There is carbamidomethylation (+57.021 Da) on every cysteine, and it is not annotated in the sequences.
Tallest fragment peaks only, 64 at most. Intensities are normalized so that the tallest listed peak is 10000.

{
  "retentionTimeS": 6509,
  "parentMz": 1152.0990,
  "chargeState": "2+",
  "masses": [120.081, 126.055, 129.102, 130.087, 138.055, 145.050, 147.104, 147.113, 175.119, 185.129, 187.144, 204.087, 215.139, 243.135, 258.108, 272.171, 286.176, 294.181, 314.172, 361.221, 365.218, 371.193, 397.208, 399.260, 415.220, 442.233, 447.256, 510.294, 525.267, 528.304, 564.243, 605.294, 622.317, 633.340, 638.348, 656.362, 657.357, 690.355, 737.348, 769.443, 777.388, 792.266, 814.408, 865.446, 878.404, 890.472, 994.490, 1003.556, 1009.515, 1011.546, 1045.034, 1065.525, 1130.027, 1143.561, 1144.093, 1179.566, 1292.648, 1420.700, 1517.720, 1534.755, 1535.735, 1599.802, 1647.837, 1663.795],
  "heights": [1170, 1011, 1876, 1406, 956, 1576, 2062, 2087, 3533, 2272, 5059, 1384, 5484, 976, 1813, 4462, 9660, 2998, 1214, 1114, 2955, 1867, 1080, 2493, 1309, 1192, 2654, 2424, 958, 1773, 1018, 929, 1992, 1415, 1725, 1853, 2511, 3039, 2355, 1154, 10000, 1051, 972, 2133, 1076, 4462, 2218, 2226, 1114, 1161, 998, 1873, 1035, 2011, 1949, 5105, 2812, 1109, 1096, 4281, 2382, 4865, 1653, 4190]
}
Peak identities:
- y1, 147.11
- y2, 294.18
- y3, 365.22
- y5, 622.32
- y6, 737.35
- y7, 865.45
- y8, 994.49
- y9, 1065.53
- y10, 1179.57
- y11, 1292.65
- y12, 1420.70
- y13, 1534.76
- y14, 1647.84
- y17++, 1009.52
- y18++, 1045.03
- b2, 215.14
- b3, 286.18
- b4, 399.26
- b5, 528.30
- b6, 656.36
- b7, 769.44
- b9, 1011.55
- y1-H2O, 129.10
- y1-NH3, 130.09
- y5-NH3, 605.29
- y13-NH3, 1517.72
- b5-H2O, 510.29
- b6-H2O, 638.35
- a2, 187.14
- int IA, 185.13
- int LE, 243.14
- int EQ, 258.11
- int ALE, 314.17
- int LEQ, 371.19
- int ALEQ, 442.23
- immonium F, 120.08
Likeliest peptide: TIALEQLNQINAEKDQEAFK [confident, 99%]
Monoisotopic mass: 2302.1805 Da
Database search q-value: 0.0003
Protein: Calcium-transporting ATPase (CHLRE_02g145100v5, A0A2K3E3U6)
Peptide ends: one end was not made by the enzyme

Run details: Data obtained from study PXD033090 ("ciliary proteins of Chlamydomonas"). Organism: Chlamydomonas reinhardtii. Cilia isolated by pH shock deciliation and sucrose gradient; RIPA lysis, acetone precipitation, reduction/alkylation, trypsin digestion in SDC; nano-LC C18 (EASY-nLC1200) on Q Exactive HF-X, DDA top 20 HCD; label-free quantification. For digestion, trypsin was used. Fragmentation was done with HCD.